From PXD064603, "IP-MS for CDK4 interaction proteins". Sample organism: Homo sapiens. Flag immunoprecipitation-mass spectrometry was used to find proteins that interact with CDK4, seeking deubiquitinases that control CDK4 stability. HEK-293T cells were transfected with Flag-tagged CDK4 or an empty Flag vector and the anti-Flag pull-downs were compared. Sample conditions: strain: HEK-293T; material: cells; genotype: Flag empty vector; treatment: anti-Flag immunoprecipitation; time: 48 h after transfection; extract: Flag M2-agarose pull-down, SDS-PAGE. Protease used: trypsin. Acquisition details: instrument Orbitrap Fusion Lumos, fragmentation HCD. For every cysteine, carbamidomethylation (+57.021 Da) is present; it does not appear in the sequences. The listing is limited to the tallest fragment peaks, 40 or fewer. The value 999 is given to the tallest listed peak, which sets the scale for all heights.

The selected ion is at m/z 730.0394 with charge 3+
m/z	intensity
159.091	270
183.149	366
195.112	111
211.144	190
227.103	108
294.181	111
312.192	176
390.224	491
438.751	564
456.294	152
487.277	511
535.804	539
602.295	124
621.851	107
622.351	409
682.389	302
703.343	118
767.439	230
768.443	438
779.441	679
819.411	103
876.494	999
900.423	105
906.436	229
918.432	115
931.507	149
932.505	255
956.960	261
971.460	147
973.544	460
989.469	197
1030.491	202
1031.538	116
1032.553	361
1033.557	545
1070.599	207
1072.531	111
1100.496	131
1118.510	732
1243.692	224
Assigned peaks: y8+ (876.494) | b10+ (1118.510) | y7+ (779.441) | y8++ (438.751) | y10++ (535.804) | y9++ (487.277) | y7++ (390.224) | y9+ (973.544) | y6+ (682.389) | b17-H2O++ (906.436) | y10+ (1070.599) | b9+ (989.469) | y4+ (456.294) | b9-H2O+ (971.460) | b10-H2O+ (1100.496) | b5+ (602.295) | b6+ (703.343) | b8+ (918.432) | int PP (195.112) | int EP (227.103) | b8-H2O+ (900.423)
Peptide matches: {"YSTLHTQSAEPPPPPEPARI": "99%"}
Molecular formula: C98H150N26O31
Error: +0.2 ppm
Explained intensity: 60%
Bond coverage: 10 of 19
Neutral mass: 2187.096 Da